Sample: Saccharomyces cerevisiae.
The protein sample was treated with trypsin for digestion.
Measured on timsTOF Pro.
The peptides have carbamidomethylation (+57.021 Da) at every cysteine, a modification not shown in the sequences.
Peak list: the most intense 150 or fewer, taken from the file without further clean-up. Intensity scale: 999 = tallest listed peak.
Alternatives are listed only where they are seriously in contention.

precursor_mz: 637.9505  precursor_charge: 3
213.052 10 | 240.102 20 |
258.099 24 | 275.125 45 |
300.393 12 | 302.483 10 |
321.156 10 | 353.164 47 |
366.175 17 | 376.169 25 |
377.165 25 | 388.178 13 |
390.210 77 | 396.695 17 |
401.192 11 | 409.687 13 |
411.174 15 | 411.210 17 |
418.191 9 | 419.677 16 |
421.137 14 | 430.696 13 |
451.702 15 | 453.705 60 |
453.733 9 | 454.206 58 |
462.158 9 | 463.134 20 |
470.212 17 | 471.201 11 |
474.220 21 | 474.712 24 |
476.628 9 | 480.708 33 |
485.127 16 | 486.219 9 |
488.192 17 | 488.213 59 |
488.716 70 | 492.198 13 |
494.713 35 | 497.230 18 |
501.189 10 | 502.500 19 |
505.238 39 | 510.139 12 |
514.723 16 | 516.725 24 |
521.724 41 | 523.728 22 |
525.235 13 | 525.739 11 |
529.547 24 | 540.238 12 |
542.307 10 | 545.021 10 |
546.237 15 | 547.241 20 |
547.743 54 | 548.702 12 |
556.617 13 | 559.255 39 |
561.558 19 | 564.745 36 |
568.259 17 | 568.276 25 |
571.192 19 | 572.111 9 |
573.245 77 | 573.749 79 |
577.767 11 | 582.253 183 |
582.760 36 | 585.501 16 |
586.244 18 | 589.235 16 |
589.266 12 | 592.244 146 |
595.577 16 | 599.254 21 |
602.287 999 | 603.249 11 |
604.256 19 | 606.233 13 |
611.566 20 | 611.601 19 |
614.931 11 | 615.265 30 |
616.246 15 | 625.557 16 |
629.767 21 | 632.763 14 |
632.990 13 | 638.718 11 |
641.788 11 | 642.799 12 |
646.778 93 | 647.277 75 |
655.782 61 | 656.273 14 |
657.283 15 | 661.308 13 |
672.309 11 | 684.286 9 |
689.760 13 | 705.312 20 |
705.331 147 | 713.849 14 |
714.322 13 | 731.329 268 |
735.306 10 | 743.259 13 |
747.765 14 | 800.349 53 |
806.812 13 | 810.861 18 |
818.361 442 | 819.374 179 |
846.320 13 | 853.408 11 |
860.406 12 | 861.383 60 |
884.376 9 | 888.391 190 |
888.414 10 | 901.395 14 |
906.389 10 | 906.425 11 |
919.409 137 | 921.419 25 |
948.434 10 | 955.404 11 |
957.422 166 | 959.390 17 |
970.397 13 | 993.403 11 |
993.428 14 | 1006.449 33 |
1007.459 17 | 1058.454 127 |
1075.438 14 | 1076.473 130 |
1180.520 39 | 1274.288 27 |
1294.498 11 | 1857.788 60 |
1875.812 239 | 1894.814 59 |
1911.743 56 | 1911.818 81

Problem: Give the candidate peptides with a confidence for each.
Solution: HHTSELNSSTSEPDSQR - 0.99

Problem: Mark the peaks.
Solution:
mz,ion
602.29,y5
818.36,y7
731.33,y6
888.39,b8-H2O
582.25,b11-H2O++
819.37,b7
705.33,b6
592.24,b5
919.41,y8
1076.47,b10-H2O
646.78,b12-H2O++
390.21,y3
647.28,b12-H2O++ iso1
488.72,b9-NH3++
655.78,b12++
453.71,b8++
488.21,y4-NH3
454.21,b8++ iso1
547.74,b10++
800.35,y7-H2O
353.16,b6++
275.13,b2
505.24,y4
494.71,y9-H2O++
1006.45,y9
376.17,b3
547.24,y10++
604.26,y11++
497.23,b9++
810.86,y15-NH3++
1007.46,y9 iso1
366.18,y6++
451.70,y8-NH3++
901.40,y8-H2O
993.43,b9
409.69,y7++
401.19,b7-H2O++
906.39,b8

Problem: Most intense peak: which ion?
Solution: Identity of m/z 602.287: y5 - the last 5 residues (PDSQR), charge 1+.

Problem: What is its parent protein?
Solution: Iron transporter FTH1 (FTH1, P38310), residues 431 to 447.